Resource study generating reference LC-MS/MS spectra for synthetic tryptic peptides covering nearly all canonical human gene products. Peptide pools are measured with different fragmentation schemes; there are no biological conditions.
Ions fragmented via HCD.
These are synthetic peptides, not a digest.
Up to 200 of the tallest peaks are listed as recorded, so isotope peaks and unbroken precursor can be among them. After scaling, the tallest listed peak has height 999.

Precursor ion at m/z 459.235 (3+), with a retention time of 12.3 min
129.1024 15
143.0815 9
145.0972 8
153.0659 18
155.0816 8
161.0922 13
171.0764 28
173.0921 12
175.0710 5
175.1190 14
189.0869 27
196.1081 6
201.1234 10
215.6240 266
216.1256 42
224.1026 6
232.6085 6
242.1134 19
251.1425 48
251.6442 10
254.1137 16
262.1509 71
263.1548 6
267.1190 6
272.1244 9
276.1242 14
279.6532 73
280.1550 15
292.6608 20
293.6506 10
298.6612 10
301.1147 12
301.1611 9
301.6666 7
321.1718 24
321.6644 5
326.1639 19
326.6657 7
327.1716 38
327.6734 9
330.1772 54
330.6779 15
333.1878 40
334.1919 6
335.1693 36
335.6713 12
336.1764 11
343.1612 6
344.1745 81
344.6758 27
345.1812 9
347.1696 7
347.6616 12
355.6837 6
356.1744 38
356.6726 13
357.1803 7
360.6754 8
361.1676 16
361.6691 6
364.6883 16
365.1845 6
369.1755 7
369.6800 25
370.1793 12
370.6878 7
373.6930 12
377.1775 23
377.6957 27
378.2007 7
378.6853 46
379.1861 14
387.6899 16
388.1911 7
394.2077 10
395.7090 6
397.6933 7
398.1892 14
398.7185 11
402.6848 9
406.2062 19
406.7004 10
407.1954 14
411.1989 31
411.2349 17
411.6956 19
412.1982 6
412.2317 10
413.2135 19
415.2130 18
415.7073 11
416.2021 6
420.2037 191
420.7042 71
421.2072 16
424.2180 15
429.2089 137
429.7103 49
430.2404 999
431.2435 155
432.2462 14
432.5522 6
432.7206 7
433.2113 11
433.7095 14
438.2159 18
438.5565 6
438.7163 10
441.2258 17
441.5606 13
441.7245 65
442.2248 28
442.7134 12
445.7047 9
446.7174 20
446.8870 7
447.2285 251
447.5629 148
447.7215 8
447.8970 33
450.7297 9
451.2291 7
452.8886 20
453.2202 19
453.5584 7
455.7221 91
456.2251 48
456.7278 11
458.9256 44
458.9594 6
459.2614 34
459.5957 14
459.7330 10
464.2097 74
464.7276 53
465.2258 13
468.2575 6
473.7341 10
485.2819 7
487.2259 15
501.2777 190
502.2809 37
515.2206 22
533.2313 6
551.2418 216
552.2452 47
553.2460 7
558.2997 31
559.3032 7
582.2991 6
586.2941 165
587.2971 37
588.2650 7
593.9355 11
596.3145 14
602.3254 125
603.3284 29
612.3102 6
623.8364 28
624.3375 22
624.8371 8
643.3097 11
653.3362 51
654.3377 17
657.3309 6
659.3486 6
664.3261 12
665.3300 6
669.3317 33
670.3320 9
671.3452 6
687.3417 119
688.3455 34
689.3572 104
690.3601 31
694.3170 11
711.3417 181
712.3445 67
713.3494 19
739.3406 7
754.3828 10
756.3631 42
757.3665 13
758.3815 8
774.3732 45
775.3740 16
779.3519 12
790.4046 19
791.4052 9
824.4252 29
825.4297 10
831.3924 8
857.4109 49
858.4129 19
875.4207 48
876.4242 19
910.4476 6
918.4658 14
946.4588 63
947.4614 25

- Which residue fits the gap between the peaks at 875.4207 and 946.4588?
  Gap 71.0381: alanine (A), residue mass 71.0371.

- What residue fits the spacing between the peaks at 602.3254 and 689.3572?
  A residue mass of 87.0320, that of serine (S), matches the observed gap of 87.0318.

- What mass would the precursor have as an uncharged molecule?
  From (m/z − 1.00728) × 3 we get 1374.683 Da.

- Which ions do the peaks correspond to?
  175.1190 is y1 | 262.1509 is y2 | 333.1878 is y3 | 430.2404 is y4 | 215.6240 is y4²⁺ | 501.2777 is y5 | 251.1425 is y5²⁺ | 602.3254 is y6 | 301.6666 is y6²⁺ | 689.3572 is y7 | 790.4046 is y8 | 395.7090 is y8²⁺ | 301.1611 is b3 | 487.2259 is b5 | 586.2941 is b6 | 293.6506 is b6²⁺ | 687.3417 is b7 | 344.1745 is b7²⁺ | 774.3732 is b8 | 387.6899 is b8²⁺ | 875.4207 is b9 | 438.2159 is b9²⁺ | 946.4588 is b10 | 473.7341 is b10²⁺ | 412.2317 is y4-H2O | 413.2135 is y4-NH3 | 292.6608 is y6-H2O²⁺ | 671.3452 is y7-H2O | 669.3317 is b7-H2O | 335.1693 is b7-H2O²⁺ | 756.3631 is b8-H2O | 378.6853 is b8-H2O²⁺ | 857.4109 is b9-H2O | 429.2089 is b9-H2O²⁺ | 464.7276 is b10-H2O²⁺ | 558.2997 is a6 | 659.3486 is a7 | 918.4658 is a10 | 688.3455 is precursor²⁺ | 145.0972 is int TA-CO | 155.0816 is int TA-H2O | 161.0922 is int TS-CO | 171.0764 is int TS-H2O | 173.0921 is int TA | 189.0869 is int TS | 201.1234 is int VT | 216.1256 is y4²⁺ 13C | 251.6442 is y5²⁺ 13C | 263.1548 is y2 13C | 334.1919 is y3 13C | 335.6713 is b7-H2O²⁺ 13C | 336.1764 is b7-H2O²⁺ 13C2 | 344.6758 is b7²⁺ 13C | 345.1812 is b7²⁺ 13C2 | 379.1861 is b8-H2O²⁺ 13C | 388.1911 is b8²⁺ 13C | 429.7103 is b9-H2O²⁺ 13C | 431.2435 is y4 13C | 432.2462 is y4 13C2 | 438.7163 is b9²⁺ 13C | 465.2258 is b10-H2O²⁺ 13C | 502.2809 is y5 13C | 559.3032 is a6 13C | 587.2971 is b6 13C | 603.3284 is y6 13C | 670.3320 is b7-H2O 13C | 690.3601 is y7 13C | 757.3665 is b8-H2O 13C | 775.3740 is b8 13C | 791.4052 is y8 13C | 858.4129 is b9-H2O 13C | 876.4242 is b9 13C | 947.4614 is b10 13C

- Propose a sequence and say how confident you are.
  SGREGVTSTAPASR (0.99)

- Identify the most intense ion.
  m/z 430.2404 is identified as y4, representing the last 4 residues (PASR), charge 1+.

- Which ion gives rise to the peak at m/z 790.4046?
  Identity of m/z 790.4046: y8 - the last 8 residues (TSTAPASR), charge 1+.